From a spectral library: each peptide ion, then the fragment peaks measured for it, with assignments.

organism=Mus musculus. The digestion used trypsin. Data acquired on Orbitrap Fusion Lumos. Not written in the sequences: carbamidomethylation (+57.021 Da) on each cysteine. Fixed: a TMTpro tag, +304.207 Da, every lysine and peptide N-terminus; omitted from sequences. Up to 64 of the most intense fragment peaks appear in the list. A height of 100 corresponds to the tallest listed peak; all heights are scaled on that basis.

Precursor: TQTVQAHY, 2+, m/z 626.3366
110.071	100	imm(H)
136.076	2	imm(Y)
138.066	3	?
156.077	8	?
159.075	2	?
166.061	3	?
172.108	2	?
173.128	2	?
175.119	3	?
176.087	2	?
181.108	9	internal AH-28
192.077	5	?
209.103	19	internal AH
212.103	3	internal QT-18
227.114	2	?
228.134	3	internal VQ
230.113	3	internal QT
230.170	10	?
232.177	2	?
248.193	2	?
258.659	3	?
273.134	9	?
292.140	3	?
295.185	3	?
301.129	17	y2-18
305.214	8	intact tag
309.183	13	?
318.188	3	?
319.139	46	y2
337.162	3	internal QAH
344.719	3	?
355.140	4	?
358.717	6	?
362.236	3	?
378.267	3	a1
388.251	4	?
388.286	2	?
390.177	5	y3
406.262	19	b1
420.242	5	?
423.289	3	?
451.320	4	?
500.225	2	y4-18
501.209	4	y4-17
506.326	4	a2
516.310	4	b2-18
518.236	2	y4
534.320	33	b2
591.342	9	?
591.378	2	?
607.373	12	a3
617.358	26	b3-18
635.368	65	b3
637.319	2	?
690.410	3	?
706.442	13	a4
716.426	10	b4-18
734.436	35	b4
751.463	7	?
834.500	5	a5
862.494	34	b5
905.536	3	a6
933.531	11	b6
1096.570	10	?
ID confidence: secure

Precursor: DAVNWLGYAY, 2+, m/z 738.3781
110.071	10	?
119.049	3	?
120.081	21	?
136.075	55	imm(Y)
155.081	3	?
159.091	57	imm(W)
169.133	4	?
175.119	7	?
182.081	10	y1
183.149	3	?
187.086	3	?
193.097	8	internal GY-28
197.128	4	?
201.123	3	?
207.113	6	?
221.092	7	internal GY
227.102	4	?
230.170	15	?
235.108	3	y2-18
253.118	5	y2
254.146	3	?
256.129	3	?
284.103	4	?
298.137	4	?
305.214	17	intact tag
323.225	9	?
359.240	3	?
376.251	3	?
388.288	6	?
418.299	6	?
420.241	16	b1
423.226	3	?
434.257	3	?
436.733	3	?
437.225	3	?
445.738	4	?
451.320	20	?
452.283	5	?
463.284	4	a2
479.770	3	?
491.278	17	b2
520.305	3	?
548.372	4	?
562.352	5	a3
564.404	3	?
565.366	4	?
585.335	22	?
590.347	28	b3
604.376	3	?
631.876	3	?
637.384	3	?
674.377	4	?
676.390	7	a4
704.390	100	b4
761.412	4	?
806.436	16	?
813.447	4	?
862.474	13	a5
869.431	4	?
874.496	3	?
890.469	26	b5
1003.549	4	b6
1060.575	10	b7
1487.770	6	?
ID confidence: secure